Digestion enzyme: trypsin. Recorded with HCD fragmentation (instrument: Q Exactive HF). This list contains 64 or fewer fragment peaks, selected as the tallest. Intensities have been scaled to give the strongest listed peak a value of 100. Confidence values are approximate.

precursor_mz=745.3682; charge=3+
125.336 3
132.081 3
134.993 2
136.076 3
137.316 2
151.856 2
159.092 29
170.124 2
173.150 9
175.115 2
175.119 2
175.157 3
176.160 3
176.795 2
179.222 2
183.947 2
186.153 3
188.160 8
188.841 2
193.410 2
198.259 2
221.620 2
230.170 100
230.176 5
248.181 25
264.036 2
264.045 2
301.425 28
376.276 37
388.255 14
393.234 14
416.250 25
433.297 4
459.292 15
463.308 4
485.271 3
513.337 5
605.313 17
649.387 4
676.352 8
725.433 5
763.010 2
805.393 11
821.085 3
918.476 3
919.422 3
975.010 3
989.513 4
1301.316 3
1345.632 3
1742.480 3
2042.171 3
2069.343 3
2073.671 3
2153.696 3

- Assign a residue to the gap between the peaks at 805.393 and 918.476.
  They sit 113.083 apart, and that matches leucine or isoleucine (L/I) (residue mass 113.084).

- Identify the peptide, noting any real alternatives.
  (tmt)-YPN(deam)AELAWC(cam)QEEHK(tmt) - secure

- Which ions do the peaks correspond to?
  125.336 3 unassigned
132.081 3 unassigned
134.993 2 unassigned
136.076 3 Y immonium
137.316 2 unassigned
151.856 2 unassigned
159.092 29 W immonium
170.124 2 unassigned
173.150 9 unassigned
175.115 2 unassigned
175.119 2 unassigned
175.157 3 unassigned
176.160 3 unassigned
176.795 2 unassigned
179.222 2 unassigned
183.947 2 unassigned
186.153 3 unassigned
188.160 8 unassigned
188.841 2 unassigned
193.410 2 unassigned
198.259 2 unassigned
221.620 2 unassigned
230.170 100 intact tag
230.176 5 unassigned
248.181 25 unassigned
264.036 2 unassigned
264.045 2 unassigned
301.425 28 unassigned
376.276 37 y_1
388.255 14 unassigned
393.234 14 b_1
416.250 25 unassigned
433.297 4 unassigned
459.292 15 unassigned
463.308 4 unassigned
485.271 3 unassigned
513.337 5 y_2
605.313 17 b_3
649.387 4 unassigned
676.352 8 b_4
725.433 5 unassigned
763.010 2 unassigned
805.393 11 b_5
821.085 3 unassigned
918.476 3 b_6
919.422 3 unassigned
975.010 3 unassigned
989.513 4 b_7
1301.316 3 unassigned
1345.632 3 unassigned
1742.480 3 unassigned
2042.171 3 unassigned
2069.343 3 unassigned
2073.671 3 unassigned
2153.696 3 unassigned

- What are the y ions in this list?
  y1 and y2.

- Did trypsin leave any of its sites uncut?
  Missed sites: 0.